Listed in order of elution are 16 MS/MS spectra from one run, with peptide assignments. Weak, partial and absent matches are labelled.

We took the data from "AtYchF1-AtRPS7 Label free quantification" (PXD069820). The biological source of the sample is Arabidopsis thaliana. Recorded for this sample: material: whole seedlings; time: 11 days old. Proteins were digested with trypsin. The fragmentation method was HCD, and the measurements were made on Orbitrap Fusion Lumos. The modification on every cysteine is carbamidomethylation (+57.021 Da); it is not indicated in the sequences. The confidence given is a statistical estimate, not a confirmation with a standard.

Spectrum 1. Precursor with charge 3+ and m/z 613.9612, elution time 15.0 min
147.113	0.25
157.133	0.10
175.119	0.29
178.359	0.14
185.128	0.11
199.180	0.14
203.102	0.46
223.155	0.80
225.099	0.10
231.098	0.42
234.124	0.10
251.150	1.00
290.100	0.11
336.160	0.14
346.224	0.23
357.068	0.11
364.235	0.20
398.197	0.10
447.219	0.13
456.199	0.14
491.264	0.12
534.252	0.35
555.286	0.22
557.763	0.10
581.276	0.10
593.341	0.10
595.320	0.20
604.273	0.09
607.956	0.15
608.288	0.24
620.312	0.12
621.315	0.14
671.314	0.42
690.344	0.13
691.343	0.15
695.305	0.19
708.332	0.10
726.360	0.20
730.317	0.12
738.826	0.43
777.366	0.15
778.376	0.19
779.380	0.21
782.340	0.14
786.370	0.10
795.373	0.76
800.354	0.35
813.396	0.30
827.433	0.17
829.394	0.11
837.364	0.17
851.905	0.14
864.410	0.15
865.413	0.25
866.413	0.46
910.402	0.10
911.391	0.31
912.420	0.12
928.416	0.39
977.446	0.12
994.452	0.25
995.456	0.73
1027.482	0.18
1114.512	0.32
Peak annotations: 147.113 y1 +K; 447.219 y4 +GNE; 534.252 y5 +S; 671.314 y6 +H; 336.160 y6++; 800.354 y7 +E; 928.416 y8 +Q; 1027.482 y9 +V; 1114.512 y10 +S; 557.763 y10++; 695.305 y13++ +SGM; 738.826 y14++ +S; 795.373 y15++ +I; 851.905 y16++ +L; 251.150 b2 +HL; 364.235 b3 +I; 595.320 b6 +SSG; 726.360 b7 +M; 813.396 b8 +S; 782.340 y7-H2O; 910.402 y8-H2O; 911.391 y8-NH3; 456.199 y8-NH3++; 730.317 y14-NH3++; 786.370 y15-H2O++; 346.224 b3-H2O; 398.197 b8-H2O++; 223.155 a2; 607.956 prec-H2O+++; 608.288 prec-NH3+++; 225.099 int HS
Peptide: HLISSGMSVQEHSGNEK
P(correct): 0.99

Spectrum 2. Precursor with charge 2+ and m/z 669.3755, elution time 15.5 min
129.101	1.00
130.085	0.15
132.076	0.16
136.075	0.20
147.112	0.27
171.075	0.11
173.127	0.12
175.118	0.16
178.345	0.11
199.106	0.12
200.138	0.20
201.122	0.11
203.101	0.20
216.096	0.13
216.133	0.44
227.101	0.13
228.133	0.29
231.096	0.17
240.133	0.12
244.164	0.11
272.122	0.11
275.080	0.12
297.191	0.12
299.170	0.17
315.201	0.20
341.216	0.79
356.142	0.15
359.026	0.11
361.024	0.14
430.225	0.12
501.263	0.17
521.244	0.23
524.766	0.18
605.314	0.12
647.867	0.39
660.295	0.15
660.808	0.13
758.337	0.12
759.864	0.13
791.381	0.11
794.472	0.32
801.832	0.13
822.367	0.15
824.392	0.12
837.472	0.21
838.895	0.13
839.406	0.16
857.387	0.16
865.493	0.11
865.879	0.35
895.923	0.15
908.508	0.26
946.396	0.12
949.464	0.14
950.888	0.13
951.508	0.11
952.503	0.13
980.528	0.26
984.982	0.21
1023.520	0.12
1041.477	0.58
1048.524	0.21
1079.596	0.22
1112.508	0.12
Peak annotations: 147.112 y1 +K; 244.164 y2 +P; 341.216 y3 +P; 837.472 y7; 908.508 y8 +A; 216.133 b2 +SK; 315.201 b3 +V; 430.225 b4 +D; 501.263 b5 +A; 129.101 y1-H2O; 130.085 y1-NH3; 199.106 b2-NH3; 297.191 b3-H2O
Peptide: SKVDAPVEK(carb)PPK
P(correct): 0.85
Not ruled out: something else, 0.15

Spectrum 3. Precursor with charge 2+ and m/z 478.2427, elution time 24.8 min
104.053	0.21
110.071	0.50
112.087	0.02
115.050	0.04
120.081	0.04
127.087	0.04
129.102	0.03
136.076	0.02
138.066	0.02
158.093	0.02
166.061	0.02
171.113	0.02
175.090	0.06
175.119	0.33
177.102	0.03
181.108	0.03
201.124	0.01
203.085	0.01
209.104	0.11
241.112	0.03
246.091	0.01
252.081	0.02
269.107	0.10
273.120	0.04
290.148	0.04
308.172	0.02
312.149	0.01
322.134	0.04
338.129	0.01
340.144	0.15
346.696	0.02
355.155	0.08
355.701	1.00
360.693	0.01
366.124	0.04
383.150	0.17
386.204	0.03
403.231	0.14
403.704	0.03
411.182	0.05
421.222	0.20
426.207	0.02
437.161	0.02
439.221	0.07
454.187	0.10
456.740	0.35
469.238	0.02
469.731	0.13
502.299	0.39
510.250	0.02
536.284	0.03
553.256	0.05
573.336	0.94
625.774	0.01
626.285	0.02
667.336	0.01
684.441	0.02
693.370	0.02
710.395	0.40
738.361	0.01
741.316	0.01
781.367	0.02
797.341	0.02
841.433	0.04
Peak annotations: 175.119 y1 +R; 290.148 y2 +D; 403.231 y3 +I; 502.299 y4 +V; 573.336 y5 +A; 710.395 y6 +H; 355.701 y6++; 841.433 y7 +M; 421.222 y7++; 115.050 b1 +(carb)-A; 246.091 b2 +M; 383.150 b3 +H; 454.187 b4 +A; 553.256 b5 +V; 781.367 b7 +ID; 158.093 y1-NH3; 273.120 y2-NH3; 386.204 y3-NH3; 693.370 y6-NH3; 346.696 y6-H2O++; 355.155 a3; 469.238 prec-H2O++; 469.731 prec-NH3++; 171.113 int AV; 181.108 int HA-CO; 209.104 int HA; 241.112 int MH-CO; 269.107 int MH; 308.172 int HAV; 340.144 int MHA; 104.053 imm. M; 110.071 imm. H; 112.087 imm. R-NH3
Peptide: (carb)-AMHAVIDR
P(correct): 0.90

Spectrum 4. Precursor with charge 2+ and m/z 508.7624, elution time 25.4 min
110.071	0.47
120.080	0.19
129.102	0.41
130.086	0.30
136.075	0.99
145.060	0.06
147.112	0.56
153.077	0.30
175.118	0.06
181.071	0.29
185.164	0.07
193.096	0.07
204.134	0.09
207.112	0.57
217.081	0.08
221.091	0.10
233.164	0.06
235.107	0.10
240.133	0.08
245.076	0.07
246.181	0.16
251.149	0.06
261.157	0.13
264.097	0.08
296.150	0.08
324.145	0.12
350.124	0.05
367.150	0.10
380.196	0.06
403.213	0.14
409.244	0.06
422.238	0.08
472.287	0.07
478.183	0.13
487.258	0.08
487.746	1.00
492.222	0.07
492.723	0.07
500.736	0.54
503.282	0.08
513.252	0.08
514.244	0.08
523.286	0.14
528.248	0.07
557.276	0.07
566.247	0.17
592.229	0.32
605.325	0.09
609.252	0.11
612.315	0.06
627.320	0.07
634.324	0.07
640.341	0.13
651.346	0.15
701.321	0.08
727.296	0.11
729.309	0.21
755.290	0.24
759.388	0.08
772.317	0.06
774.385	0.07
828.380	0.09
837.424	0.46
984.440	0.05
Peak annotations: 147.112 y1 +K; 261.157 y2 +N; 503.282 y4 +LE; 640.341 y5 +H; 264.097 b2 +(carb)-GY; 514.244 b4 +IH; 627.320 b5 +L; 129.102 y1-H2O; 130.086 y1-NH3; 110.071 imm. H; 136.075 imm. Y
Peptide: (carb)-GYIHLENK
P(correct): 0.75
Not ruled out: something else, 0.25

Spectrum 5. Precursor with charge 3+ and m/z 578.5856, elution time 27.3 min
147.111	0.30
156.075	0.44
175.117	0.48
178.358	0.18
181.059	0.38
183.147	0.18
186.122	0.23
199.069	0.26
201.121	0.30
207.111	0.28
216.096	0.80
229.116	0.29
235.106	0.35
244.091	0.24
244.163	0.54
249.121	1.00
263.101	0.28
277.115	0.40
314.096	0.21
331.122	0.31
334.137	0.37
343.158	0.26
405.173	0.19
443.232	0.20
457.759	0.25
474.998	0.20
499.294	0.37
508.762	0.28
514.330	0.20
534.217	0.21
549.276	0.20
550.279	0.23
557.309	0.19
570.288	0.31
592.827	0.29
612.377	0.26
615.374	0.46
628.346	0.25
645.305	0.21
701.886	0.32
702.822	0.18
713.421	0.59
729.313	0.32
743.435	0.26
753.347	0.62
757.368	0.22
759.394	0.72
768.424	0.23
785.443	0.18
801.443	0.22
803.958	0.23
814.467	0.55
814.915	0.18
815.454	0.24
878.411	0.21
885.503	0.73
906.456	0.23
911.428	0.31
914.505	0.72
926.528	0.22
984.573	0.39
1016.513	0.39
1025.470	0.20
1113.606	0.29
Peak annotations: 156.075 y1 +H; 911.428 y8; 1025.470 y9 +N; 729.313 y13++; 277.115 b2 +FE; 249.121 a2
Peptide: FESDETNGTAHFLEH
P(correct): 0.75
Not ruled out: something else, 0.25

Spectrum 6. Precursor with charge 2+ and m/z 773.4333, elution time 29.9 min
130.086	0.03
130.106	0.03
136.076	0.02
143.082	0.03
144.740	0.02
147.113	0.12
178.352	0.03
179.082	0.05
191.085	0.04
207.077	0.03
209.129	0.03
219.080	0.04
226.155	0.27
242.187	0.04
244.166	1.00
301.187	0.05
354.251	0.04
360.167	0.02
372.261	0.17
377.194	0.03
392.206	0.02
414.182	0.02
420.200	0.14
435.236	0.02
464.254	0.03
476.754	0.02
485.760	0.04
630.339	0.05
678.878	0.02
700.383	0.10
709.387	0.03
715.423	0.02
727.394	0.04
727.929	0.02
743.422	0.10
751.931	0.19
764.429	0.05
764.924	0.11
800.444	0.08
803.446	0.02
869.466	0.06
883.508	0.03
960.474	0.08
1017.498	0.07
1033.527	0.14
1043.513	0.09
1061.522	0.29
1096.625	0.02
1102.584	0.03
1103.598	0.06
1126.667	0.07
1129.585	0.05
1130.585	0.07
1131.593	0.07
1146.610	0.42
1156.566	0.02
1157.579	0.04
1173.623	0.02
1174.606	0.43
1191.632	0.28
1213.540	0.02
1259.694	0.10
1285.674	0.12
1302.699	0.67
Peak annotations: 147.113 y1 +K; 244.166 y2 +P; 372.261 y3 +K; 803.446 y7; 1126.667 y10 +PLL; 207.077 b1 +(carb)-Y; 420.200 b3 +GR; 630.339 b5 +PL; 743.422 b6 +L; 800.444 b7 +G; 960.474 b8 +C; 1061.522 b9 +T; 1174.606 b10 +I; 1302.699 b11 +K; 700.383 b12++ +P; 130.086 y1-NH3; 226.155 y2-H2O; 354.251 y3-H2O; 1043.513 b9-H2O; 1157.579 b10-NH3; 1285.674 b11-NH3; 179.082 a1; 392.206 a3; 715.423 a6; 1033.527 a9; 1146.610 a10; 764.429 prec-H2O++; 764.924 prec-NH3++; 242.187 int IK; 136.076 imm. Y
Peptide: (carb)-YGRPLLGCTIKPK
P(correct): 0.80
Not ruled out: something else, 0.20

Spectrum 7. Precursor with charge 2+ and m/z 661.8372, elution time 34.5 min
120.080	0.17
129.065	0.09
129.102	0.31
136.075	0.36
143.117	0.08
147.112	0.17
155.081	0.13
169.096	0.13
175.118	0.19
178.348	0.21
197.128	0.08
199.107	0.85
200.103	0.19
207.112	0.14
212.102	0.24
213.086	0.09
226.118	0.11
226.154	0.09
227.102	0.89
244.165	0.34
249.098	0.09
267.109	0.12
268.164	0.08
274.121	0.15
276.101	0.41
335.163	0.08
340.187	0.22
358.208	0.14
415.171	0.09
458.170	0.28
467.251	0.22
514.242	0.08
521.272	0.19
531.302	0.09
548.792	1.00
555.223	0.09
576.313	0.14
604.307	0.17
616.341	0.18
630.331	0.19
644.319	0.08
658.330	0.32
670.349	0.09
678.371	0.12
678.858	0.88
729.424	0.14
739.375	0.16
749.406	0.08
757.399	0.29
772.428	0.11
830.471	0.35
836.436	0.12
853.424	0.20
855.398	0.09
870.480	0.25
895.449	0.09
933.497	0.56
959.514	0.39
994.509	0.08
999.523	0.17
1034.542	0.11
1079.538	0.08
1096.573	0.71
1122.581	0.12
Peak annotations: 147.112 y1 +K; 244.165 y2 +P; 358.208 y3 +N; 521.272 y4 +Y; 658.330 y5 +H; 757.399 y6 +V; 870.480 y7 +I; 999.523 y8 +E; 1096.573 y9 +P; 548.792 y9++; 227.102 b2 +PE; 129.102 y1-H2O; 226.154 y2-H2O; 604.307 y10-H2O++; 199.107 a2; 212.102 int NP; 340.187 int PEI; 415.171 int HYN; 514.242 int VHYN; 576.313 int PEIVH; 739.375 int PEIVHY; 136.075 imm. Y
Peptide: PEPEIVHYNPK
P(correct): 0.90

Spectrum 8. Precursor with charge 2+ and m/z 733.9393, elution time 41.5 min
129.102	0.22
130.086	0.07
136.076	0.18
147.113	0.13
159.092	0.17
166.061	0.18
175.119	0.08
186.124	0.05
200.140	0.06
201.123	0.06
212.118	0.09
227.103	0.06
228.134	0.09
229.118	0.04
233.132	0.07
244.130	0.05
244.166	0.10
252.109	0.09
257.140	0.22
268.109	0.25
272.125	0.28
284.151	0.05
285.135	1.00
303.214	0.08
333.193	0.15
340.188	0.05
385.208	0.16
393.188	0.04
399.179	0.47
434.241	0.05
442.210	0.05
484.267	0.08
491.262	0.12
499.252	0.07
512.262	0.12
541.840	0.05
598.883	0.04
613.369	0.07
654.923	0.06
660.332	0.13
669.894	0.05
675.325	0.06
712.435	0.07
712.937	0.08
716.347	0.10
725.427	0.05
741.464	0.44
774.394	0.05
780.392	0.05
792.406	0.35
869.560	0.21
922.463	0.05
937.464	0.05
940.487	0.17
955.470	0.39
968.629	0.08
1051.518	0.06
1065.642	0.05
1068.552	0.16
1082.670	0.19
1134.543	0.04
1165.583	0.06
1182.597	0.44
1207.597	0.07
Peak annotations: 147.113 y1 +K; 303.214 y2 +R; 741.464 y6; 869.560 y7 +K; 968.629 y8 +V; 1082.670 y9 +N; 541.840 y9++; 654.923 y11++ +II; 272.125 b2 +(carb)-DI; 385.208 b3 +I; 499.252 b4 +N; 129.102 y1-H2O; 130.086 y1-NH3; 1065.642 y9-NH3; 244.130 a2; 725.427 prec-NH3++
Peptide: (carb)-DIINVKPLIDRK
P(correct): 0.80
Not ruled out: something else, 0.20

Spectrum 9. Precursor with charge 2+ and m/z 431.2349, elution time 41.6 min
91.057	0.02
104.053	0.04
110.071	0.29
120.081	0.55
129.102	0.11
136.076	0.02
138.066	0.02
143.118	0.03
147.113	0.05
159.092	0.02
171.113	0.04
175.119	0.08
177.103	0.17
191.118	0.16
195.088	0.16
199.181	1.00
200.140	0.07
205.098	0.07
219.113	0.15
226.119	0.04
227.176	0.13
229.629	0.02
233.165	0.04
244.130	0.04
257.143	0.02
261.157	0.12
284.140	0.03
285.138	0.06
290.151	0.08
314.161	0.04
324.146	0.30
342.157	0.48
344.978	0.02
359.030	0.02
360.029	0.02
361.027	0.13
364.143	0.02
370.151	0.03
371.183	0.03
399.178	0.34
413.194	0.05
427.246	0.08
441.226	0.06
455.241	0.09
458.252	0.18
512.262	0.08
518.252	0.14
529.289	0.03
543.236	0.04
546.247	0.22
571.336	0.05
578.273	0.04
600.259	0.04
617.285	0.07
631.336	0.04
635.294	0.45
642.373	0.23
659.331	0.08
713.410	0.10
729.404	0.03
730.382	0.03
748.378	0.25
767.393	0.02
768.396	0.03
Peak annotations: 578.273 y5; 635.294 y6 +G; 748.378 y7 +I; 227.176 b2 +II; 219.113 y2-H2O; 413.194 y4-H2O; 199.181 a2; 342.157 int GFH; 399.178 int GFHG; 455.241 int IGFH; 110.071 imm. H; 120.081 imm. F
Peptide: IIGFHGFA
P(correct): 0.55
Not ruled out: something else, 0.45

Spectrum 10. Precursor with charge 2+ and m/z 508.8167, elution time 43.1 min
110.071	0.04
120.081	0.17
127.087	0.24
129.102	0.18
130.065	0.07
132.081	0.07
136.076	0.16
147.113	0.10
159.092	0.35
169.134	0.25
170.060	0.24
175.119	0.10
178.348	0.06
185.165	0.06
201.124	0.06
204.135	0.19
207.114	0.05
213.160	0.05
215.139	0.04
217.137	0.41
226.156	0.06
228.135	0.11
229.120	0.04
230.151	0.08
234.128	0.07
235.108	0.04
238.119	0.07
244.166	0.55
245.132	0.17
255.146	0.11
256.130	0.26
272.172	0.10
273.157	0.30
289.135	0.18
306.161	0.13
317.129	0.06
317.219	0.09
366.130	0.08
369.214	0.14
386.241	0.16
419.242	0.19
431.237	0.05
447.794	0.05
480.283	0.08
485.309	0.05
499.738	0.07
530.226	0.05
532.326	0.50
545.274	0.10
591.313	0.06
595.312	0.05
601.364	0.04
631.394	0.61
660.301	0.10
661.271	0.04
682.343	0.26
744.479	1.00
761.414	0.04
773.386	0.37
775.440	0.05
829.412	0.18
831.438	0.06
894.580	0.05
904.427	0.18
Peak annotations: 175.119 y1 +R; 272.172 y2 +P; 419.242 y3 +F; 532.326 y4 +I; 631.394 y5 +V; 744.479 y6 +L; 273.157 b2 +(carb)-TK; 386.241 b3 +L; 485.309 b4 +V; 255.146 b2-H2O; 256.130 b2-NH3; 369.214 b3-NH3; 120.081 imm. F
Peptide: (carb)-TKLVIFPR
P(correct): 0.60
Not ruled out: TK(carb)LVIFPR, 0.30
Same sequence; the site is what is uncertain.

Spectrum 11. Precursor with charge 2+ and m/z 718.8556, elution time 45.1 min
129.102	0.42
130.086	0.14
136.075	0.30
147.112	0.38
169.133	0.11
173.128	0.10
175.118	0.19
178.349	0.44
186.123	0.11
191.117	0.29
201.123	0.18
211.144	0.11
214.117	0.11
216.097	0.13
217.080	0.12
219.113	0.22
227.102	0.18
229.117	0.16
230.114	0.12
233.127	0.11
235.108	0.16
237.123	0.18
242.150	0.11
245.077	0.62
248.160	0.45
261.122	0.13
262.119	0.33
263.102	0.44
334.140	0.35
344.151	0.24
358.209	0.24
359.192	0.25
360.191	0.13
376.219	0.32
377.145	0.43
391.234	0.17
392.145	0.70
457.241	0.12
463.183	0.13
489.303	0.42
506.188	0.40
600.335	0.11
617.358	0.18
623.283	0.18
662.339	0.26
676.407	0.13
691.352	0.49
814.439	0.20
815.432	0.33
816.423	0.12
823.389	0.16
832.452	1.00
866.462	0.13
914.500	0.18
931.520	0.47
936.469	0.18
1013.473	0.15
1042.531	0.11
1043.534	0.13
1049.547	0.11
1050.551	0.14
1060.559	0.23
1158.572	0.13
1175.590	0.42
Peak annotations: 147.112 y1 +K; 248.160 y2 +T; 376.219 y3 +Q; 489.303 y4 +L; 617.358 y5 +Q; 832.452 y7 +NT; 931.520 y8 +V; 1060.559 y9 +E; 1175.590 y10 +D; 262.119 b2 +(carb)-AF; 377.145 b3 +D; 506.188 b4 +E; 129.102 y1-H2O; 130.086 y1-NH3; 358.209 y3-H2O; 359.192 y3-NH3; 600.335 y5-NH3; 814.439 y7-H2O; 815.432 y7-NH3; 914.500 y8-NH3; 1043.534 y9-NH3; 1158.572 y10-NH3; 186.123 int VN-CO; 201.123 int EV-CO; 214.117 int VN; 216.097 int NT; 217.080 int DE-CO; 229.117 int EV; 230.114 int TQ; 235.108 int FD-CO; 242.150 int QL; 245.077 int DE; 263.102 int FD; 392.145 int FDE; 457.241 int NTQL
Peptide: (carb)-AFDEVNTQLQTK
P(correct): 0.90

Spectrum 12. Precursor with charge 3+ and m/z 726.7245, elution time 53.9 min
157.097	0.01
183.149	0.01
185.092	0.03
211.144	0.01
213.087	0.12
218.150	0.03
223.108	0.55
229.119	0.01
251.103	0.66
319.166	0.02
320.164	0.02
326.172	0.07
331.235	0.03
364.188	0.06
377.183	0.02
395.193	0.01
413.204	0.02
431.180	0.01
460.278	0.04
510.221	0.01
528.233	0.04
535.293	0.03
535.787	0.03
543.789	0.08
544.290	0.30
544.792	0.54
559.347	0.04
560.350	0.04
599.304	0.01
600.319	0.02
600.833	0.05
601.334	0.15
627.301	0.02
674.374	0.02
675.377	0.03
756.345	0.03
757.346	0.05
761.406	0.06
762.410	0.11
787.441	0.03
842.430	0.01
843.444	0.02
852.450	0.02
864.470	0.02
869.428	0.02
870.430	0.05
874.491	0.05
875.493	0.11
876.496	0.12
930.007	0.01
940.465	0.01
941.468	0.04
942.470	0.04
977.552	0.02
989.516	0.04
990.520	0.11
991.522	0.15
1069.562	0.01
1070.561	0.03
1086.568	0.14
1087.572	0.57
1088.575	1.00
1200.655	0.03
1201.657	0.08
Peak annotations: 864.470 y9; 977.552 y10 +L; 787.441 y16++; 601.334 y18+++ +VE; 930.007 y19++ +G; 157.097 b1 +(carb)-L; 320.164 b2 +Y; 377.183 b3 +G; 843.444 y17-NH3++
Peptide: (carb)-LYGVEPVESAILSGGKPGPHK
P(correct): 0.40
Not ruled out: something else, 0.60

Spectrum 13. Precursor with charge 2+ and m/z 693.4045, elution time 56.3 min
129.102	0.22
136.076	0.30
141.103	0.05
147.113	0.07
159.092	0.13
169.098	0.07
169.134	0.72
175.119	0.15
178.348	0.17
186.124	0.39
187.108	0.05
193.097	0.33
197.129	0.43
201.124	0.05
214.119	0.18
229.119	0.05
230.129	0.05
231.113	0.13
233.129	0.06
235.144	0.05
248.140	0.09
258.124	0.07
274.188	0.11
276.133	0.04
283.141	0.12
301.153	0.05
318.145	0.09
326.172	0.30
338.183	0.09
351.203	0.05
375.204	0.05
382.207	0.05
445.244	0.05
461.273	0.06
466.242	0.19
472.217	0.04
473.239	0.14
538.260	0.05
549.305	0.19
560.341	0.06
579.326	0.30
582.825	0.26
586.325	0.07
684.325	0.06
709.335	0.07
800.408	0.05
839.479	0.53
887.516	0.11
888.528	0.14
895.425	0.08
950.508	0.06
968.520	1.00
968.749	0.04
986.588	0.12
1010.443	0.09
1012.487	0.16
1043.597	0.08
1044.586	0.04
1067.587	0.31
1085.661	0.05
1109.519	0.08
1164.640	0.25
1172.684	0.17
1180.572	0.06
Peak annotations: 147.113 y1 +K; 461.273 y4 +QVS; 560.341 y5 +V; 887.516 y8 +DLV; 986.588 y9 +V; 1085.661 y10 +V; 1172.684 y11 +S; 214.119 b2 +NV; 301.153 b3 +S; 129.102 y1-H2O; 283.141 b3-H2O; 382.207 b4-H2O; 186.124 a2
Peptide: NVSVVDLVVQVSK
P(correct): 0.90

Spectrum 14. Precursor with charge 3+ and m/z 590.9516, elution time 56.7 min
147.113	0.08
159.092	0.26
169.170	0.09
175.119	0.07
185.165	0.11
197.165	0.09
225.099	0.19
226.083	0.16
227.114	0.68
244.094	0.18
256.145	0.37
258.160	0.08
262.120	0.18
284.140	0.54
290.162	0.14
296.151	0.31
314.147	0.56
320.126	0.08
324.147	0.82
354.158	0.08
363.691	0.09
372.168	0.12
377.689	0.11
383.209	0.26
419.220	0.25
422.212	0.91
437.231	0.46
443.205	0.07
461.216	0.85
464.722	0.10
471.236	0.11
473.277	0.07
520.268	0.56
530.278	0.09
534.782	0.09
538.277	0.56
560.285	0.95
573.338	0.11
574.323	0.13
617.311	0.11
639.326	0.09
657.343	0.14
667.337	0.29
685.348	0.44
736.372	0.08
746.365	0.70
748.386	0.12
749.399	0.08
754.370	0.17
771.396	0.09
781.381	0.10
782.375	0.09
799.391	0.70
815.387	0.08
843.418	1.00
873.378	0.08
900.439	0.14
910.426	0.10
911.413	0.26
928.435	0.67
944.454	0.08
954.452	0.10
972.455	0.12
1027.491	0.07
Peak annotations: 227.114 y2 +HA; 314.147 y3 +S; 461.216 y4 +F; 560.285 y5 +V; 746.365 y6 +W; 843.418 y7 +P; 422.212 y7++; 972.455 y8 +E; 324.147 b2 +HW; 437.231 b3 +I; 538.277 b4 +T; 685.348 b5 +F; 799.391 b6 +N; 928.435 b7 +E; 464.722 b7++; 443.205 y4-H2O; 954.452 y8-H2O; 419.220 b3-H2O; 520.268 b4-H2O; 667.337 b5-H2O; 781.381 b6-H2O; 910.426 b7-H2O; 911.413 b7-NH3; 296.151 a2; 771.396 a6; 900.439 a7; 225.099 int SH; 226.083 int NE-H2O; 244.094 int NE; 256.145 int PW-CO; 262.120 int FN; 284.140 int PW; 354.158 int FSH-H2O; 372.168 int FSH; 383.209 int PWV; 471.236 int VFSH; 530.278 int PWVF; 617.311 int PWVFS; 754.370 int PWVFSH; 159.092 imm. W
Peptide: HWITFNEPWVFSHA
P(correct): 0.99

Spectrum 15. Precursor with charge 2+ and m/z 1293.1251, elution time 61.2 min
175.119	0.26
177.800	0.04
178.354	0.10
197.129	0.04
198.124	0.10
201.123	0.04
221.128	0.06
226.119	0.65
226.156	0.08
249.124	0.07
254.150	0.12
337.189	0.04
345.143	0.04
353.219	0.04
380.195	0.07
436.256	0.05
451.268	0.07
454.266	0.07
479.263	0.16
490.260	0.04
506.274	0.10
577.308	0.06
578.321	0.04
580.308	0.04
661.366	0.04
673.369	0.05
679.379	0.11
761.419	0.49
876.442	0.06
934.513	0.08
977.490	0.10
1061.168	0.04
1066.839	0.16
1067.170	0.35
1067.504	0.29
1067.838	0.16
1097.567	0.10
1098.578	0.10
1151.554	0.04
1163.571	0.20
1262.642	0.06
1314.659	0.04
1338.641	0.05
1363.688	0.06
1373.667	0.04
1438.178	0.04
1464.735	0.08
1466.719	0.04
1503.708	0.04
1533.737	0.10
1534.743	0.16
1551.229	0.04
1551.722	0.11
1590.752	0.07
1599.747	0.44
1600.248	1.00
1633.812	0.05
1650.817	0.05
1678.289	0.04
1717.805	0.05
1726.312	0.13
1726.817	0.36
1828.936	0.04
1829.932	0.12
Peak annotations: 175.119 y1 +R; 506.274 y4 +PFS; 577.308 y5 +A; 934.513 y8 +PFL; 1097.567 y9 +Y; 1533.737 y13; 1828.936 y16 +PVV; 249.124 b2 +TF; 673.369 y6-NH3; 221.128 a2; 1098.578 y9 13C; 1534.743 y13 13C; 1829.932 y16 13C
Peptide: TFYTQDPVVGYTDYPFLAPFSR picked at isotope +1
P(correct): 0.65
Not ruled out: something else, 0.35

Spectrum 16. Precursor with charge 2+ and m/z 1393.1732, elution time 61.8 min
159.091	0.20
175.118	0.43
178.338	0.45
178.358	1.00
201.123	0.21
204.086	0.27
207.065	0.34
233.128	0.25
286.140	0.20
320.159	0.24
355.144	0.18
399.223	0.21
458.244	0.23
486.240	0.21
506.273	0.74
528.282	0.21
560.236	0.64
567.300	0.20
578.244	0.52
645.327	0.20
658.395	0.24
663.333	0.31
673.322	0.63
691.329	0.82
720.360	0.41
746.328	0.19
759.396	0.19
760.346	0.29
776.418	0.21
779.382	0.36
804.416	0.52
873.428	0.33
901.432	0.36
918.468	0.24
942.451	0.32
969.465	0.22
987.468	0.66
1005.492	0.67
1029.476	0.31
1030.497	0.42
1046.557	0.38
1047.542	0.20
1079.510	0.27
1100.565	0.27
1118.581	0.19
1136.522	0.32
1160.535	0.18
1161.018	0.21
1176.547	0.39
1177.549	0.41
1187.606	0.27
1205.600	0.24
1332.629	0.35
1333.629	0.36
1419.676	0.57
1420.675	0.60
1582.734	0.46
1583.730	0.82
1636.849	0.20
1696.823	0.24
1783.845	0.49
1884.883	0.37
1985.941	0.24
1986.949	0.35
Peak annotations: 175.118 y1 +R; 506.273 y4 +PSF; 779.382 y6 +CL; 942.451 y7 +Y; 1029.476 y8 +S; 1176.547 y9 +F; 1332.629 y11 +GV; 1419.676 y12 +S; 1582.734 y13 +Y; 486.240 b5; 901.432 b9; 355.144 b4-H2O; 567.300 b6-H2O; 458.244 a5; 528.282 int PMSLV; 1177.549 y9 13C; 1333.629 y11 13C; 1420.675 y12 13C; 1583.730 y13 13C
Peptide: GPMSLVSQTTSLYSGVFSYCLPSFR picked at isotope +1
P(correct): 0.90